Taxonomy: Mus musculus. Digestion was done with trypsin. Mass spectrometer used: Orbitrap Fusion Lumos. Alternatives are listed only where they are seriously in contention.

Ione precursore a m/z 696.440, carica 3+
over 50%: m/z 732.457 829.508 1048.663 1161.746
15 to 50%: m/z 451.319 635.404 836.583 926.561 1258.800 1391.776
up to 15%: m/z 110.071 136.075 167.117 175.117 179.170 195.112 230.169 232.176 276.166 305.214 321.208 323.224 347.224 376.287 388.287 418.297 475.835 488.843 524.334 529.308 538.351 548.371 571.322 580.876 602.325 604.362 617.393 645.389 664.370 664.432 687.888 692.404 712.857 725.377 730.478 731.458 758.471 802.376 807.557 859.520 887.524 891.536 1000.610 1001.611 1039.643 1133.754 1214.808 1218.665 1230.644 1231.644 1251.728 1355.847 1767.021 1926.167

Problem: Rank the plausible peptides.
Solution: (+304.21)-VK(+304.21)PDLPPPPSK(+304.21) (0.99)

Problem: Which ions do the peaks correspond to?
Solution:
167.117 → int(PP-CO)
195.112 → int(PP)
305.214 → whole tag
376.287 → a1
451.319 → y1
538.351 → y2
617.393 → y3-H2O
635.404 → y3
645.389 → int(K(+304.21)PD)
732.457 → y4
758.471 → int(K(+304.21)PDL)
829.508 → y5
836.583 → b2
926.561 → y6
1039.643 → y7
1048.663 → b4
1133.754 → a5
1161.746 → b5
1251.728 → y9
1258.800 → b6
1355.847 → b7

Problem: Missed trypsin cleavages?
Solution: There are none.

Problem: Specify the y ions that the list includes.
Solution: y1, y2, y3, y4, y5, y6, y7 and y9.